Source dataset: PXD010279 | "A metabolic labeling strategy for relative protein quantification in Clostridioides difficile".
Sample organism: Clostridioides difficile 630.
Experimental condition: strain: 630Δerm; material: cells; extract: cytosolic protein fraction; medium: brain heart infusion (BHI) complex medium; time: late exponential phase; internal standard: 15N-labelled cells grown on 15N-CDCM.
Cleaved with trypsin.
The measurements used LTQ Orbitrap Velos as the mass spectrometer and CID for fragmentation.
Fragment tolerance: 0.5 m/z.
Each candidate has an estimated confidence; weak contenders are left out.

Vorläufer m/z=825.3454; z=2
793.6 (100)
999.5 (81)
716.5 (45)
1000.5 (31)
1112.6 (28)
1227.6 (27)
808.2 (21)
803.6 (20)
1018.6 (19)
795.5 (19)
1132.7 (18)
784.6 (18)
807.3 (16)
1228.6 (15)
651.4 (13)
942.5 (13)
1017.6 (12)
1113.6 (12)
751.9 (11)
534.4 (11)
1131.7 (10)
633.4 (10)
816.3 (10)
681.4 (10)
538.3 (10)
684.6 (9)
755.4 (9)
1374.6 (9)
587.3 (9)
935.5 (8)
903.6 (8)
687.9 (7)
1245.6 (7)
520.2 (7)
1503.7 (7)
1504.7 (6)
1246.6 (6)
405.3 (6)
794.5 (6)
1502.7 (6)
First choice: FAGM[+15.9949]DLGM[+15.9949]NFEEEK 0.99
Modified residues: oxidation on M4 and oxidation on M8 | Monoisotopic mass: 1648.6749 Da | Precursor mass error: +0.8 ppm | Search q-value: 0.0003 | Measured neutral mass: 1648.676 Da
Assigned peaks:
mz,ion
520.2,b5-H2O
534.4,y4
538.3,b5
633.4,b6-H2O
651.4,b6
681.4,y5
687.9,y11++
716.5,y12++
751.9,y13++
795.5,y6
816.3,parent-H2O++
942.5,y7
999.5,y8
1000.5,y8 isotope
1112.6,y9
1113.6,y9 isotope
1227.6,y10
1228.6,y10 isotope
1245.6,b11
1246.6,b11 isotope
1374.6,y11 or b12
1502.7,y13
1503.7,b13
1504.7,b13 isotope